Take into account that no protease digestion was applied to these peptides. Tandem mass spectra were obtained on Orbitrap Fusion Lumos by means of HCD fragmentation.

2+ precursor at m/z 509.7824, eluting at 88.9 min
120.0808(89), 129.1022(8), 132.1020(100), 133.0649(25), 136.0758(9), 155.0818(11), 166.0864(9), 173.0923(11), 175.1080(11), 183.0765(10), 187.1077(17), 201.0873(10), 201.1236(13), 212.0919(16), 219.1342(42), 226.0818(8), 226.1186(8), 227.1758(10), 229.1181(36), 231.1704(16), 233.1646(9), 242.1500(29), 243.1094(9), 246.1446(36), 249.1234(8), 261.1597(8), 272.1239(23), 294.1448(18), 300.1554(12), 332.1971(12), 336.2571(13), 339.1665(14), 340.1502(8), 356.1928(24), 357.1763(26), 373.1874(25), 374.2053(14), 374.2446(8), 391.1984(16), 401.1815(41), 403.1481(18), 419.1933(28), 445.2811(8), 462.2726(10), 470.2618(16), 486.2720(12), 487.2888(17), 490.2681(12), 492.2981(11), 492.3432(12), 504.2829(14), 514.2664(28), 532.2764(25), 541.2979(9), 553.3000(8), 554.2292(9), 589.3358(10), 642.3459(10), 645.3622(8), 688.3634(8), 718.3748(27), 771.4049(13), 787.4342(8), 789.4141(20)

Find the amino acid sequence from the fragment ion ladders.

For precursor m/z 509.7824 and charge 2+: neutral mass 1017.550 Da.

y ladder, read from the C-terminal end, beginning with water plus a proton (19.018):
y1 132.1020: +113.0842 = L/I
y2 246.1446: +114.0426 = N
y3 374.2053: +128.0607 = Q
y4 487.2888: +113.0835 = L/I
Subtract the last y ion from the whole peptide (MH+): 531.27 = residues not identified by this step

b series, N-terminal residue first, counted from a proton (1.007):
b2 201.0873: +200.0800 = a gap consistent with A + E, or C + P
b3 272.1239: +71.0366 = A
b4 419.1933: +147.0694 = F
b5 532.2764: +113.0831 = L/I
b6 645.3622: +113.0858 = L/I
What remains between the final b ion and the whole peptide (MH+, less water)? 355.18 = residues not identified by this step

Sequence with mass gaps: <200.0800>AFLLQNL. Leu and Ile weigh the same, so both are written L.

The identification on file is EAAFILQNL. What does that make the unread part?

The gap of 200.0800 is EA, calculated 200.080.
Peptide mass: 1017.549 Da (calculated).

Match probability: 99%
Peak assignments: 132.1020 y1; 246.1446 y2; 374.2053 y3; 487.2888 y4; 201.0873 b2; 272.1239 b3; 419.1933 b4; 532.2764 b5; 645.3622 b6; 229.1181 y2-NH3; 356.1928 y3-H2O; 357.1763 y3-NH3; 470.2618 y4-NH3; 183.0765 b2-H2O; 401.1815 b4-H2O; 514.2664 b5-H2O; 173.0923 a2; 391.1984 a4; 504.2829 a5; 227.1758 int IL; 233.1646 int FI-CO; 242.1500 int LQ; 243.1094 int QN; 261.1597 int FI; 332.1971 int AFI; 374.2446 int FIL; 445.2811 int AFIL; 120.0808 Imm-F